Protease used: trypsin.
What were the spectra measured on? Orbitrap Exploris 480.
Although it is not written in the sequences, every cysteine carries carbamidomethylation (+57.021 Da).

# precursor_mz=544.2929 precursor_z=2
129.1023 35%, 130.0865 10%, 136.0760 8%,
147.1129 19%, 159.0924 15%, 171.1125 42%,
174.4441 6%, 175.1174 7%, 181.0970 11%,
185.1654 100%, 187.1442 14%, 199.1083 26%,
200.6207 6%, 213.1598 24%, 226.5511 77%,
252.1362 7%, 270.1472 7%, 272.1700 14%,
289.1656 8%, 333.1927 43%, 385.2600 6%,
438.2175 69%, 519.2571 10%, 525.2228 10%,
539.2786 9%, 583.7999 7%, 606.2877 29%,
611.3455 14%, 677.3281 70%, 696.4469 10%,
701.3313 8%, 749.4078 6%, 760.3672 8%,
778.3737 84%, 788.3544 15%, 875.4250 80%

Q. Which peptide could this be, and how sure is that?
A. LVPTASGEWK (99%)

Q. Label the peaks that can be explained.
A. 147.11 (y1); 333.19 (y2); 519.26 (y4); 606.29 (y5); 677.33 (y6); 778.37 (y7); 875.43 (y8); 438.22 (y8++); 213.16 (b2); 129.10 (y1-H2O); 130.09 (y1-NH3); 760.37 (y7-H2O); 185.17 (a2); 171.11 (int PT-CO); 181.10 (int PT-H2O); 199.11 (int PT); 252.14 (int PTA-H2O); 270.15 (int PTA); 159.09 (immonium W)

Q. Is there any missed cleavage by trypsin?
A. None were missed.